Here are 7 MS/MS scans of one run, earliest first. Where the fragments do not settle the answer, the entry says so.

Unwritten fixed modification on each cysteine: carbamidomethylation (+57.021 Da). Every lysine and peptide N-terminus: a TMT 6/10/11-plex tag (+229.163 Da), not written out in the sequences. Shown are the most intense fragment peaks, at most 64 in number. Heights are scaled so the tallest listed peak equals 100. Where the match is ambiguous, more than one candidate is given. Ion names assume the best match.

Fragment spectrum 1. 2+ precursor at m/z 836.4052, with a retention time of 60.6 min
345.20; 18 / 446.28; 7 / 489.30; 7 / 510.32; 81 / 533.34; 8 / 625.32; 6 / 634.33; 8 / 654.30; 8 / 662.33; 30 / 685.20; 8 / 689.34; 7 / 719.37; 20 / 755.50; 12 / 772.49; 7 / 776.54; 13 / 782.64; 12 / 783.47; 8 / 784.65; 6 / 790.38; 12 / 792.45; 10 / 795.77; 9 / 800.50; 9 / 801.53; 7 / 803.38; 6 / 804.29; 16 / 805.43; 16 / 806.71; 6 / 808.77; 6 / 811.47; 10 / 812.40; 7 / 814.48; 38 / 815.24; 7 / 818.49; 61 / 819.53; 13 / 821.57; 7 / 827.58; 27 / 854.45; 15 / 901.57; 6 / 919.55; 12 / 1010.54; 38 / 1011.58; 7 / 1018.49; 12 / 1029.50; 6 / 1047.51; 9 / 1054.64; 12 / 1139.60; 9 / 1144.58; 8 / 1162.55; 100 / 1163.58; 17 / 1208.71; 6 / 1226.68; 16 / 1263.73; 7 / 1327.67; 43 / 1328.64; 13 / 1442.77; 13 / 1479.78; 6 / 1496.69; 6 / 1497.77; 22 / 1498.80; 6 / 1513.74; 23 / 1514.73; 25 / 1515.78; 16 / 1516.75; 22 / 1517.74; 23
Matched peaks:
510.32: y4
625.32: y5 +D
854.45: y7 +TQ
1010.54: y9 +GV
1139.60: y10 +E
1226.68: y11 +S
1327.67: y12 +T
345.20: b1 +D
446.28: b2 +T
533.34: b3 +S
662.33: b4 +E
719.37: b5 +G
818.49: b6 +V
919.55: b7 +T
1047.51: b8 +Q
1162.55: b9 +D
1263.73: b10 +T
1497.77: b12 +FS
1208.71: y11-H2O
800.50: b6-H2O
901.57: b7-H2O
1029.50: b8-H2O
1144.58: b9-H2O
1479.78: b12-H2O
634.33: a4
827.58: p-H2O++
819.53: b6 isotope
1011.58: y9 isotope
1163.58: b9 isotope
1328.64: y12 isotope
1498.80: b12 isotope
Best hit: DTSEGVTQDTFSR
Confidence in the match: 99%
Not ruled out: none

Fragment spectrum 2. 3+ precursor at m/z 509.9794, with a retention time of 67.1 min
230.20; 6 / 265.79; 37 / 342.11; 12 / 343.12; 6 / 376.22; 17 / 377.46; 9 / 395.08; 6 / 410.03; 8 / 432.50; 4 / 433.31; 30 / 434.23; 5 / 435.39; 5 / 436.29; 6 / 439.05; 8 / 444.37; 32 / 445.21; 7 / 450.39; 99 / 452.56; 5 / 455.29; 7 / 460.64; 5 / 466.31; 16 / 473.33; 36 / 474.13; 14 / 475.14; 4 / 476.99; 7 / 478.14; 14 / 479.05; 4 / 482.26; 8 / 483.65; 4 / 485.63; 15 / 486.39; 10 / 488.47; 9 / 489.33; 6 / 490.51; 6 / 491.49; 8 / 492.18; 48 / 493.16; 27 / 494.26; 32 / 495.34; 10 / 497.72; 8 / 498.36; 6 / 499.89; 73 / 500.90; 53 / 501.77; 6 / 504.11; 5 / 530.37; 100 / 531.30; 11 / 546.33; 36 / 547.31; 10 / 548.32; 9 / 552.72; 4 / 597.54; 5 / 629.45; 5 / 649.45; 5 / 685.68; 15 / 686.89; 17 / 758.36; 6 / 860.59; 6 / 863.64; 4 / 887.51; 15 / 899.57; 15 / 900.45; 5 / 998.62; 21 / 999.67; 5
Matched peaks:
376.22: y1 +K
433.31: y2 +G
530.37: y3 +P
265.79: y3++
629.45: y4 +V
899.57: b6
450.39: b6++
998.62: b7 +V
499.89: b7++
434.23: y2 isotope
531.30: y3 isotope
900.45: b6 isotope
999.67: b7 isotope
Best hit: REVVGEVPGK
Confidence in the match: 98%
Not ruled out: none

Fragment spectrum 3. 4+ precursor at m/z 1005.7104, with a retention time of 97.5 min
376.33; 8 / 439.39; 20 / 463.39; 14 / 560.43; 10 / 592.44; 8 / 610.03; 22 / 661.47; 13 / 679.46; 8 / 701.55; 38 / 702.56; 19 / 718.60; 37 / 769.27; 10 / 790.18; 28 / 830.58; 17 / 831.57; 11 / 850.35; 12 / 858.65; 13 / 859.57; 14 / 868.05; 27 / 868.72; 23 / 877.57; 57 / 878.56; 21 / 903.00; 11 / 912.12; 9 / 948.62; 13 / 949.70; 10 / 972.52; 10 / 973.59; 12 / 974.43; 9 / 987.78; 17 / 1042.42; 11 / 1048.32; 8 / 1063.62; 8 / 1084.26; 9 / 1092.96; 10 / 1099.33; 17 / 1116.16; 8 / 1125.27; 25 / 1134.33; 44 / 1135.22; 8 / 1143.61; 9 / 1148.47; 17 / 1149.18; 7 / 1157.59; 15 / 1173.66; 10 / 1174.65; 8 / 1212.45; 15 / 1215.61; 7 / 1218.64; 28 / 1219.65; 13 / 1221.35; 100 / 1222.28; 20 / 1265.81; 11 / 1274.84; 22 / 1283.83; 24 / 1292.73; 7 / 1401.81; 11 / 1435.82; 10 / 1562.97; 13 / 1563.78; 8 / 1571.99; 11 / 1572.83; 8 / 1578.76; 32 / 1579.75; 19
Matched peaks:
376.33: y1 +K
463.39: y2 +S
592.44: y3 +E
679.46: y4 +S
877.57: y6 +PT
948.62: y7 +A
1063.62: y8 +D
1435.82: y12
718.60: y12++
868.05: y15++ +PTT
1099.33: y19++
1221.35: y21++ +PM(ox)
560.43: b3 +TND
1218.64: b9
1578.76: b13
1292.73: b22++
661.47: y4-H2O
1134.33: b19-H2O++
1283.83: b22-H2O++
439.39: y6++ or b6++
859.57: y6-H2O or b6-H2O
1562.97: b28-H2O++ or y28-H2O++
1571.99: y28++ or b28++
878.56: y6 isotope
949.70: y7 isotope
1219.65: b9 isotope
1579.75: b13 isotope
Best hit: TNDSTEQNVSDGTPM(ox)PDSYPTTPSSTDAPTSESK at M+1
Confidence in the match: 45%
Not ruled out: TNDSTEQNVSDGTP(ox)MPDSYPTTPSSTDAPTSESK at M+1 20%; TN(deam)DSTEQNVSDGTPM(ox)PDSYPTTPSSTDAPTSESK 5%; TNDSTEQNVSDGTPMP(ox)DSYPTTPSSTDAPTSESK at M+1 5%

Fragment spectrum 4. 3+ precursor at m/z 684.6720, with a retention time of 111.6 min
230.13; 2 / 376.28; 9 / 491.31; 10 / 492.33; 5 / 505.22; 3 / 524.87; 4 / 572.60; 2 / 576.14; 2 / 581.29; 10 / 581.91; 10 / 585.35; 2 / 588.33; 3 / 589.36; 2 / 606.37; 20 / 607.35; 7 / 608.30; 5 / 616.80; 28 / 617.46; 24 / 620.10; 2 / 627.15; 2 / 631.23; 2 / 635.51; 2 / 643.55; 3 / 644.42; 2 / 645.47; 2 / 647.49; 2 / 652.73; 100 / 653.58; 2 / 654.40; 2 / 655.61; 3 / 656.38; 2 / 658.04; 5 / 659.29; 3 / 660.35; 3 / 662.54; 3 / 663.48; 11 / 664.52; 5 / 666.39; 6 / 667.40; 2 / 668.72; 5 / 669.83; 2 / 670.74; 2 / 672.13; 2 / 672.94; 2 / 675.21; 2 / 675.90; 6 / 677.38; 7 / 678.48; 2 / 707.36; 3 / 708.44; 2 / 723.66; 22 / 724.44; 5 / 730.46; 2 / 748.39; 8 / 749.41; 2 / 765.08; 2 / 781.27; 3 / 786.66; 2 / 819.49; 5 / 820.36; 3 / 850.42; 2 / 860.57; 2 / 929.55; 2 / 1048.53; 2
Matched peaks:
376.28: y1 +K
491.31: y2 +D
606.37: y3 +D
677.38: y4 +A
748.39: y5 +A
819.49: y6 +A
672.94: y11++
707.36: b4
524.87: b7++ +PED
581.29: b8++ +L
616.80: b9++ +A
652.73: b10++ +A
723.66: b12++ +AA
588.33: y3-H2O
660.35: y4-NH3
607.35: y3 isotope
678.48: y4 isotope
708.44: b4 isotope
749.41: y5 isotope
Best hit: SETCPEDLAAAADDK at M+1
Confidence in the match: 99%
Not ruled out: none

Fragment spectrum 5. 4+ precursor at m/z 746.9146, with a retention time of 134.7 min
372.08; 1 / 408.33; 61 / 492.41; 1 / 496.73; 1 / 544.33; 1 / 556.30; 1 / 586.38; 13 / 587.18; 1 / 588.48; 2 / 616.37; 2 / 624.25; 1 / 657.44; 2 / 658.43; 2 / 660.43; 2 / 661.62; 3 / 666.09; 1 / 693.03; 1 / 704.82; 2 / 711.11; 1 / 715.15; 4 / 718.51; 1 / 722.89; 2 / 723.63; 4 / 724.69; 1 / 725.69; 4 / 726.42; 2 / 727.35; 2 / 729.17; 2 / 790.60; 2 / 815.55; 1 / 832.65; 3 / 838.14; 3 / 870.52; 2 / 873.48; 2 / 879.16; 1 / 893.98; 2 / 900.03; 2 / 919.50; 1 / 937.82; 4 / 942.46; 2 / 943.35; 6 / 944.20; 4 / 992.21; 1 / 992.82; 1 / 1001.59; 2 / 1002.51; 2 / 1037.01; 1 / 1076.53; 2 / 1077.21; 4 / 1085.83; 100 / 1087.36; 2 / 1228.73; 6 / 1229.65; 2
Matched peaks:
873.48: y8
1228.73: y11 +LLE
1085.83: y20++
408.33: b3++ +KLD
586.38: b12+++
1229.65: y11 isotope
Best hit: KLDPAQSASREN(deam)LLEEQGSIALR
Confidence in the match: 95%
Not ruled out: none

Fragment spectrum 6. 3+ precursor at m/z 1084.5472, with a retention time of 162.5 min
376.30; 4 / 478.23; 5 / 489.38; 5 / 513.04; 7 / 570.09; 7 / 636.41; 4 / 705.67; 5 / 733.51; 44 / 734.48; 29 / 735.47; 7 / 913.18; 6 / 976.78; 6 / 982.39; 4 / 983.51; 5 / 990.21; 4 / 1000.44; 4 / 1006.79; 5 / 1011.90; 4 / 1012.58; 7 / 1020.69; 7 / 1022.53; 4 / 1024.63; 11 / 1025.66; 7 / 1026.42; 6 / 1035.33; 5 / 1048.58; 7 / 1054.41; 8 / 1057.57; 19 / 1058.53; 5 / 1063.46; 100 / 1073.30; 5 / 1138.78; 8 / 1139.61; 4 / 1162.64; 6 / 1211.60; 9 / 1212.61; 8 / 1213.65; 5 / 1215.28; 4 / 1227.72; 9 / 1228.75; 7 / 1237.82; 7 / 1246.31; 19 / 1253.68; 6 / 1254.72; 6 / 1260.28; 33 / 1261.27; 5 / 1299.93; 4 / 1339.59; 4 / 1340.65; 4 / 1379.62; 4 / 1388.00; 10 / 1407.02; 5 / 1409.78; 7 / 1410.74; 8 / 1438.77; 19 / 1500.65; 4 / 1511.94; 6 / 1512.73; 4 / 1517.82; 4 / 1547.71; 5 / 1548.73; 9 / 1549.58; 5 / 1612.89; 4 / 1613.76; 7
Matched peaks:
376.30: y1 +K
489.38: y2 +I
636.41: y3 +F
733.51: y4 +P
1024.63: y7 +PGH
1138.78: y8 +N
1253.68: y9 +D
1409.78: y11 +GV
1020.69: y16++
478.23: b2 +M(ox)T
983.51: b7
1211.60: b9 +LD
1339.59: b10 +Q
1612.89: b12 +CI
1162.64: b19++
1025.66: y7 isotope
1139.61: y8 isotope
1212.61: b9 isotope
1340.65: b10 isotope
Best hit: M(ox)TPSGYTLDQCIQTGVDNPGHPFIK at M+1
Confidence in the match: 40%
Not ruled out: M(ox)TPSGYTLDQ(deam)CIQTGVDNPGHPFIK 20%; M(ox)TPSGYTLDQCIQTGVDN(deam)PGHPFIK 20%

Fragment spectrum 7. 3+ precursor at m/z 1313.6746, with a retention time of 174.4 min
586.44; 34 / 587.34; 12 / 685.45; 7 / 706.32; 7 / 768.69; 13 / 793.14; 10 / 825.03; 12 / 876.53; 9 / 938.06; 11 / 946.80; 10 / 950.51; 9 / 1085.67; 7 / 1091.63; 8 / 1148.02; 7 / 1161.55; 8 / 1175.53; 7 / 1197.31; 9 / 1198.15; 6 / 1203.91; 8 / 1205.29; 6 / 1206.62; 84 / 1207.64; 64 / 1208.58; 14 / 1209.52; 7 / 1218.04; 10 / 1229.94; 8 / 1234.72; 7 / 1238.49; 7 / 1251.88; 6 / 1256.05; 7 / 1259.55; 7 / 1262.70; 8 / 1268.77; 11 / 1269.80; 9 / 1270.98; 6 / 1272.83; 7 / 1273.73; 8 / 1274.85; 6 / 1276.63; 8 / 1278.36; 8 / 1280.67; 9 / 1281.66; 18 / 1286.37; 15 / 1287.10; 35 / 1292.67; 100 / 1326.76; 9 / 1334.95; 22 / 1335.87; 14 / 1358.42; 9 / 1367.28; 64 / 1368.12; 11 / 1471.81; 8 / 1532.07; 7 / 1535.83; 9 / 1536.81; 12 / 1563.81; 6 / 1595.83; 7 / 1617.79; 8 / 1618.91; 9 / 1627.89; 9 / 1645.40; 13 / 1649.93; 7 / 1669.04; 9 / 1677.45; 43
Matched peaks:
586.44: y3 +PIK
685.45: y4 +V
950.51: y6 +HQ
1536.81: y11
1649.93: y12 +L
1161.55: y18++
1218.04: y19++ +L
1367.28: y22++ +PNS
706.32: b4
876.53: b6 +GL
1091.63: b8 +SQ
1206.62: b9 +D
1617.79: b13
1563.81: b26++
1627.89: b27++ +Q
1677.45: b28++ +V
1358.42: y22-H2O++
1618.91: b27-H2O++
587.34: y3 isotope
1207.64: b9 isotope
Best hit: GQYQGLSQDPNSLSNLDQDLPNN(deam)M(ox)IHQVPIK
Confidence in the match: 25%
Not ruled out: GQYQGLSQDPNSLSNLDQDLPN(deam)NM(ox)IHQVPIK 20%; GQYQGLSQDPNSLSN(deam)LDQDLPNNM(ox)IHQVPIK 20%; GQYQGLSQDPNSLSNLDQ(deam)DLPNNM(ox)IHQVPIK 10%
The doubt is over which residue is modified.

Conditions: The origin of the sample is Mus musculus. Proteins were proteolysed with trypsin. Spectra from Orbitrap Fusion Lumos, fragmentation method CID. Fragment m/z values are accurate only to about 0.5.